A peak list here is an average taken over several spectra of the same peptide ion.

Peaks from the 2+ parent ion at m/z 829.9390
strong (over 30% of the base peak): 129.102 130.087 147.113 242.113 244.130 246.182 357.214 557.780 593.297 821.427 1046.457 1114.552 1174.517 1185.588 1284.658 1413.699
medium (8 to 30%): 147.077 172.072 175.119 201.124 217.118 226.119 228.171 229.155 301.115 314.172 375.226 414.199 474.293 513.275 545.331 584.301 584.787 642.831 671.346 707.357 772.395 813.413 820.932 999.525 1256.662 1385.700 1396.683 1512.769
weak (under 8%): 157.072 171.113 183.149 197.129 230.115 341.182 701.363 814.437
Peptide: NGELTRTLNDAVEVK
Estimated confidence: 99%
Molecular formula: C69H119N21O26; Intensity explained: 72%; Cleavages seen: 11 of 14; Taxon: Escherichia coli; Order not shown by the fragments: N1-G2, T5-R6, L8-N9
Ions assigned: 147.113 y1, 246.182 y2, 375.226 y3, 474.293 y4, 545.331 y5, 172.072 b2, 301.115 b3, 414.199 b4, 671.346 b6, 772.395 b7, 999.525 b9, 1114.552 b10, 557.780 b10^2, 1185.588 b11, 593.297 b11^2, 1284.658 b12, 642.831 b12^2, 1413.699 b13, 707.357 b13^2, 1512.769 b14, 129.102 y1-H2O, 130.087 y1-NH3, 228.171 y2-H2O, 229.155 y2-NH3, 357.214 y3-H2O, 584.787 b11-NH3^2, 1396.683 b13-NH3, 1256.662 a12, 1385.700 a13, 820.932 precursor-H2O^2, 821.427 precursor-NH3^2, 171.113 int AV

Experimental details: The sample under study is from Escherichia coli. Fragmented using HCD.